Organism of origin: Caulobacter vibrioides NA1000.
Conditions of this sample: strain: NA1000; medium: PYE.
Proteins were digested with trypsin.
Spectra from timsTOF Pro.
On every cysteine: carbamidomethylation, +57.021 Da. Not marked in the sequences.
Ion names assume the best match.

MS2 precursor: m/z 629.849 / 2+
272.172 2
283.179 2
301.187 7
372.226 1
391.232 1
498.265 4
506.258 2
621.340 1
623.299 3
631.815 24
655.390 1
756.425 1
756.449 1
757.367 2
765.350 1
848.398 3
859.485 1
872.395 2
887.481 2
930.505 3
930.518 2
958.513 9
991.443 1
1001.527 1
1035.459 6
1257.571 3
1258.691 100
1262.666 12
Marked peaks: 283.179 is y3-H2O+; 301.187 is y3+; 372.226 is y4+; 621.340 is prec-NH3++; 655.390 is b6+; 756.425 is b7+; 859.485 is a8+; 887.481 is b8+; 930.518 is a9+; 958.513 is b9+; 1258.691 is prec+
Best match: LRGQLSTMAPGK (90%)
Formula: C53H95N17O16S; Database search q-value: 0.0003; Measured neutral mass: 1257.683 Da; Order not fixed by the main ion series: L1-S6, P10-K12